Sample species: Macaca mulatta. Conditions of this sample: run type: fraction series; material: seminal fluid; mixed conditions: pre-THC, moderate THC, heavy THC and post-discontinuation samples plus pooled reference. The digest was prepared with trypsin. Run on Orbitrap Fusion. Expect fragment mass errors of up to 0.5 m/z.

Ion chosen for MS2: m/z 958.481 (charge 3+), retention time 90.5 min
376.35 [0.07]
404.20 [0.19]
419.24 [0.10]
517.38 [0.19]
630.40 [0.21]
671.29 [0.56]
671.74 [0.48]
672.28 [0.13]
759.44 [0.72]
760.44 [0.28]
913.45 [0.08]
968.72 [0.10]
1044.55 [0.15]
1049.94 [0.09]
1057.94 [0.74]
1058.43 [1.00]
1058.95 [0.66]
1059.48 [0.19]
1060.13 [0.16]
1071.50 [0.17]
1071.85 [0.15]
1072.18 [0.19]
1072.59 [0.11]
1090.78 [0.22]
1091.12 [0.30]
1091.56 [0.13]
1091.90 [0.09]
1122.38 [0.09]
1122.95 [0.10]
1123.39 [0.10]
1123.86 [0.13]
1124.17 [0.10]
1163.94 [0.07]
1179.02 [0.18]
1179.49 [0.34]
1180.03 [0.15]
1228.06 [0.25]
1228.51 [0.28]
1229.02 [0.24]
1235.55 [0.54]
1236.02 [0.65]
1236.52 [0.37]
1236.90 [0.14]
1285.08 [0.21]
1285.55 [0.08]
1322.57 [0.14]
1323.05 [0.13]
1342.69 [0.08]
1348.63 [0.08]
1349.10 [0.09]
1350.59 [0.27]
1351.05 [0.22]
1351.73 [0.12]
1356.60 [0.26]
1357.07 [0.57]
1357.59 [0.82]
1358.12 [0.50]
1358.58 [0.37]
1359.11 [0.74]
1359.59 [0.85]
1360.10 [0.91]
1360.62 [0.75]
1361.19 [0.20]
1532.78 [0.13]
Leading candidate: [TMTpro]-VIIEPGMPLYDREYC[Carbamidomethyl]NAEIMR [confident]
Mods: a TMTpro tag on the N-terminus and carbamidomethylation on C15; Elemental formula: C120[13C]7H202N30[15N]2O37S3; Calculated mass: 2872.4246 Da; Share of listed intensity explained: 31%; Bonds covered: 12 of 20
Peak identities: 376.35 a1, 404.20 b1, 419.24 y3, 517.38 b2, 630.40 b3, 671.29 y10 2+, 759.44 b4, 760.44 b4 13C, 913.45 b6, 1044.55 b7, 1058.43 y17 2+, 1071.50 b15 2+, 1122.95 y18 2+, 1163.94 b17 2+, 1179.49 y19 2+, 1228.51 b18 2+, 1236.02 y20 2+, 1285.08 b19 2+, 1350.59 b20 2+, 1532.78 b11